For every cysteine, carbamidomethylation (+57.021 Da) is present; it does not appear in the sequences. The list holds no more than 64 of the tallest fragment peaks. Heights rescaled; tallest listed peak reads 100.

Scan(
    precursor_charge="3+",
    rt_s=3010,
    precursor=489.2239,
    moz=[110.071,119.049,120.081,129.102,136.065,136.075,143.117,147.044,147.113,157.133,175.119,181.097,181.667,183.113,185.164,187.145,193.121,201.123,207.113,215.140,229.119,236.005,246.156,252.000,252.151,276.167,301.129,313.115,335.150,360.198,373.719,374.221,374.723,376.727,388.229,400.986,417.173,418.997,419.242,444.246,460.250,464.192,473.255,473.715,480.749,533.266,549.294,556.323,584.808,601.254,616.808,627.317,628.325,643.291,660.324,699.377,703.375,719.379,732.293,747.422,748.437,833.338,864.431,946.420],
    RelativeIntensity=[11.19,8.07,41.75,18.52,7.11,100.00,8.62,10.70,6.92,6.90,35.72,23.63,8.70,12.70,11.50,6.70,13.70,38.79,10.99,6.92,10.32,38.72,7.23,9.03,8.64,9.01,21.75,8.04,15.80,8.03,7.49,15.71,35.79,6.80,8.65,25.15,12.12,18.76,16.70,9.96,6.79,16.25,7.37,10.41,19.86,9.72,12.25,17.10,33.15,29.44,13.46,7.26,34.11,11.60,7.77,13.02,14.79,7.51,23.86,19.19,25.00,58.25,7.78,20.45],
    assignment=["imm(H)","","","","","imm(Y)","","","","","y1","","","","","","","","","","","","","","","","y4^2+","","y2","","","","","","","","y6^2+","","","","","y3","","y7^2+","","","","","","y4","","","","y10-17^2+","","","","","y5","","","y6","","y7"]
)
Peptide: YQEVITMHECR
How sure: firm
Could also be: none found
Modifications: only the fixed ones
Calculated mass: 1464.6490 Da
Error: +0.6 ppm
Share of listed intensity explained: 33%
Backbone bonds with an ion: 7 of 10
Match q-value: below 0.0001
Source protein: VWA domain-containing protein (Rv2425c, P71923)
Protein's organism: Mycobacterium tuberculosis
Precursor neutral mass: 1464.650 Da

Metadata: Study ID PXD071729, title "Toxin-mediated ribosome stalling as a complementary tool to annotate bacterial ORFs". Sample organism: Mycobacterium tuberculosis H37Rv. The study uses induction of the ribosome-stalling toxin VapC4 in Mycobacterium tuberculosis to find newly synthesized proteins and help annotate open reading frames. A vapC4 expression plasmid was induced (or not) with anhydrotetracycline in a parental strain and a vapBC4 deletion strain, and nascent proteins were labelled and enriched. Enzyme used for proteolysis: trypsin. The mass spectrometer was Orbitrap Eclipse.